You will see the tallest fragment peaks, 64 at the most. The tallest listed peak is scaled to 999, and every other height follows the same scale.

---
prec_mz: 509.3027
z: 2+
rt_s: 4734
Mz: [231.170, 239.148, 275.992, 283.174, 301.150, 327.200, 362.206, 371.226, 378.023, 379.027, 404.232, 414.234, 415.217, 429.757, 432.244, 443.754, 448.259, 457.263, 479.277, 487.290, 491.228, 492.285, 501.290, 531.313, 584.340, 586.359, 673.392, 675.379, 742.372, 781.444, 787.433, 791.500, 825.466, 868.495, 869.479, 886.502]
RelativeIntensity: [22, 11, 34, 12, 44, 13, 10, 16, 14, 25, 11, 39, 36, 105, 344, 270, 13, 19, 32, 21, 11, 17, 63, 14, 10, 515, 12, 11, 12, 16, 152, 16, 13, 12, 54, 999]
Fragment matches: 231.170 y2 | 432.244 y4 | 531.313 y5 | 487.290 b4 | 586.359 b5 | 673.392 b6 | 787.433 b7 | 886.502 b8 | 327.200 y3-H2O | 414.234 y4-H2O | 415.217 y4-NH3 | 868.495 b8-H2O | 869.479 b8-NH3 | 301.150 internal VSN
Potential peptides:
  LPYLVSNVI - 0.98
Mass error: +0.2 ppm
Matched intensity: 75%

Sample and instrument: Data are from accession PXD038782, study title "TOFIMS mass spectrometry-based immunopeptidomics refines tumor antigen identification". Source organism: Homo sapiens. Experimental condition: extract: HLA ligand immunoaffinity purification; method: Orbitrap Fusion Lumos DDA. Enzyme field: none; sample not digested. Method used for fragmentation: CID.